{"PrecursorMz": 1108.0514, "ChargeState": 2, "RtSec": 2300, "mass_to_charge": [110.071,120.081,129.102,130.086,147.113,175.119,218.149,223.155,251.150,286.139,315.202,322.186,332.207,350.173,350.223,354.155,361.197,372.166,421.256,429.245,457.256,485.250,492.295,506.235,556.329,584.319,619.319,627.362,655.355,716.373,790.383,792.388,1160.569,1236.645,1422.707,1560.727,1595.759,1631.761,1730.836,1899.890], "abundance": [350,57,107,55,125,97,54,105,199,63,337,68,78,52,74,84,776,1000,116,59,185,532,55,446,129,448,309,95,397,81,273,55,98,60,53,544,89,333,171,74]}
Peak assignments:
  175.119 y1
  361.197 y2
  790.383 y7
  1160.569 y11
  1560.727 y15
  1631.761 y16
  1730.836 y17
  372.166 b3
  485.250 b4
  584.319 b5
  655.355 b6
  354.155 b3-H2O
  457.256 a4
  627.362 a6
  223.155 int(HL-CO)
  251.150 int(HL)
  286.139 int(PTS)
  322.186 int(AHL)
  421.256 int(AHLV)
  110.071 immonium H
Sequence: YAHLVAPTSDLAADAGSVDWR (confidence 90%)
Elemental formula: C98H147N27O32
Monoisotopic mass: 2214.0705 Da
Mass error: +8.0 ppm
Bonds covered: 8 of 20
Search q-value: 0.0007
Observed mass: 2214.088 Da
Stretches of unproven order: Y1-H3, P7-D10, L11-D14, A15-D19
Likely interfering peptide: RSFDIPPPPIDADSEFNPAK [z=2] - y1 147.113, y2 218.149, y3 315.202, y4 429.245, b4 506.235, b5 619.319, b6 716.373, y7 792.388

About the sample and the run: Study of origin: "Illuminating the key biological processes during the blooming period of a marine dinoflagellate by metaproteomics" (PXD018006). Organism: Prorocentrum donghaiense. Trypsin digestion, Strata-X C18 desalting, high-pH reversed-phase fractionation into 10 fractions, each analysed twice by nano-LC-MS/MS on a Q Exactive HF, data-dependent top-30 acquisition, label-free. The sample: material: cells (field phytoplankton); setting: coastal sea, dinoflagellate bloom area; extract: tryptic peptides, high-pH reversed-phase fraction. Protease used: trypsin. Data were collected with HCD fragmentation on Q Exactive HF.